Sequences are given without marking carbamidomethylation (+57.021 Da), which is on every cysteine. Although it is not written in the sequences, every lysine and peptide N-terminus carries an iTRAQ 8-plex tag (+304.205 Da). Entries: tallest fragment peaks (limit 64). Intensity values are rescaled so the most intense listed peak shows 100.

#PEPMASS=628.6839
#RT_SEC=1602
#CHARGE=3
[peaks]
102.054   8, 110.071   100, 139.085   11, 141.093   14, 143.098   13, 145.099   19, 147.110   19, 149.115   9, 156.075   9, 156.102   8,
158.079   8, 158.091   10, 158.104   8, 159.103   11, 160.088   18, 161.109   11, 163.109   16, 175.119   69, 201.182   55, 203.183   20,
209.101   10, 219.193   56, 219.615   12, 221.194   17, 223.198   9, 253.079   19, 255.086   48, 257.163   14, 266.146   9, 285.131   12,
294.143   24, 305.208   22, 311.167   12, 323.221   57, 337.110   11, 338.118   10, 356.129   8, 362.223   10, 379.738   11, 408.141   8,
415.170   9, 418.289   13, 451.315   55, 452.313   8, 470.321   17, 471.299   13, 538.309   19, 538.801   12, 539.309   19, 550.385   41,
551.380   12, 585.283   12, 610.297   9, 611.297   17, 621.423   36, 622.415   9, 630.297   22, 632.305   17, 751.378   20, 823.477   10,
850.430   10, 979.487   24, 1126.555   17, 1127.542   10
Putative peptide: TSEEVEFHAVK, 0.99
Modifications: only the fixed ones
Precursor error: +2.6 ppm
Matched intensity: 27%
Backbone bonds with an ion: 7 of 10
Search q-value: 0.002
Protein: SAPK substrate protein (C7M84_016733, A0A3R7SL05)
Protein positions: 117-127
Precursor neutral mass: 1883.030 Da
Ion assignments: 102.054 = E immonium, 110.071 = H immonium, 379.738 = y4++, 451.315 = y1, 550.385 = y2, 621.423 = y3, 632.305 = b8++, 751.378 = b4, 850.430 = b5, 979.487 = b6, 1126.555 = b7

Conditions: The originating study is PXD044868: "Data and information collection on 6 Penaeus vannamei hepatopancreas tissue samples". The sample derives from Penaeus vannamei. Proteins were proteolysed with trypsin. The instrument used was Q Exactive HF.